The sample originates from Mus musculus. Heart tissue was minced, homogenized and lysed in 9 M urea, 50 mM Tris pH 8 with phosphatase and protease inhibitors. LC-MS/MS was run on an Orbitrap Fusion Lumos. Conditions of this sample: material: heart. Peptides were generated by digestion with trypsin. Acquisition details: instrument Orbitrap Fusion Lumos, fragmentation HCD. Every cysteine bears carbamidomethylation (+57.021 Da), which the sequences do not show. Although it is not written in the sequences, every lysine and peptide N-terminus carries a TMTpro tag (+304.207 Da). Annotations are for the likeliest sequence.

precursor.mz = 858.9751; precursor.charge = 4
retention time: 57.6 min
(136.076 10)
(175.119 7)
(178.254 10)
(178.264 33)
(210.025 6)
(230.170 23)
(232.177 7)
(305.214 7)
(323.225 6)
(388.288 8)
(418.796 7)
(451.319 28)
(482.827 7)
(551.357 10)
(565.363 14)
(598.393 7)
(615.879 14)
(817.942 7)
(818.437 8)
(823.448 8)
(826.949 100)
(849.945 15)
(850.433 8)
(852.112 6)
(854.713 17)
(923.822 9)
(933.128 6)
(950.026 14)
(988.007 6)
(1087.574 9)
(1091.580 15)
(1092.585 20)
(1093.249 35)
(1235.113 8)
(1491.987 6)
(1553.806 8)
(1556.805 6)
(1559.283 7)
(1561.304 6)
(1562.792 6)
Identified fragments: {"y1": 451.32, "y2": 565.36, "y12 2+": 823.45, "y15 2+": 988.01, "y19 2+": 1235.11, "b2 2+": 418.80, "b3 2+": 482.83, "b4 2+": 551.36, "b5 2+": 615.88, "b17 3+": 852.11, "b19 3+": 923.82, "precursor-NH3 4+": 854.71, "cleaved tag": 305.21}
Top hit: KVQHELDEAEE[Dehydrated]RADIAESQVNK
Match confidence: very low, 20%
Close rivals: KVQHELDEAEERAD[Dehydrated]IAESQVNK - very low, 20%; KVQHELDEAEERADIAES[Dehydrated]QVNK - very low, 10%; KVQHELDEAEERADIAE[Dehydrated]SQVNK - very low, 10%